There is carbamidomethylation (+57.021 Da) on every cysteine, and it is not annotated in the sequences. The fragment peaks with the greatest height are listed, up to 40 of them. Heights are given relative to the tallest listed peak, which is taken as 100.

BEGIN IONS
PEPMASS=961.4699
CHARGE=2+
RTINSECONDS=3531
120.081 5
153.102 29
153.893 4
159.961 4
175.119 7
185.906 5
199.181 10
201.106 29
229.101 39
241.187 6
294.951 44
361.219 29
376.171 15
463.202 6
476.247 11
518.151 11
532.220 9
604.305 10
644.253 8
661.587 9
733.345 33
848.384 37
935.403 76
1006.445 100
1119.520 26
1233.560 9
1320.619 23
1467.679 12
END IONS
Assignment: IIPMFSNLASDEQDSVR (99%)
Elemental formula: C82H132N22O29S | Mass error: +0.1 ppm | Protein's organism: Homo sapiens | Order not fixed by the main ion series: I1-M4, S15-V16
Assignments: 175.119 y1, 361.219 y3, 476.247 y4, 604.305 y5, 733.345 y6, 848.384 y7, 935.403 y8, 1006.445 y9, 1119.520 y10, 1233.560 y11, 1320.619 y12, 1467.679 y13, 199.181 a2, 201.106 internal PM-CO, 229.101 internal PM, 376.171 internal PMF, 463.202 internal PMFS, 120.081 immonium F

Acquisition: Source species: Homo sapiens. Fragmentation type: HCD.